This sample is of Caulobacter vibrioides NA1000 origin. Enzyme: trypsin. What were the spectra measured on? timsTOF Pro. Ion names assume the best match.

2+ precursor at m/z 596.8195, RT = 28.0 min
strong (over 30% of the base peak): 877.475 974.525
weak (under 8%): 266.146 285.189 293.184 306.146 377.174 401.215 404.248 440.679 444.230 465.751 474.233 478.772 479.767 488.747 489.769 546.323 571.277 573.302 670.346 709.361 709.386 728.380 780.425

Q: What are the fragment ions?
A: y4 404.25, y6 546.32, y7 709.39, y8 780.43, y9 877.48, y10 974.53, int. AYA 306.15, int. PAYAA 474.23, int. PAYAAV 573.30

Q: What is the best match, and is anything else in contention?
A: FAPPAYAAVGTK
Estimated confidence: 99%

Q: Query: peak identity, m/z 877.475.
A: For m/z 877.475, the assignment is y9: the last 9 residues (PAYAAVGTK), charge 1+.

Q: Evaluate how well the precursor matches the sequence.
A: Computed m/z 596.8217, giving -3.7 ppm error.

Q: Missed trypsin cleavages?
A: Missed sites: 0.

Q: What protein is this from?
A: aminomethyltransferase (gcvT, A0A0H3CD57), residues 336 to 347.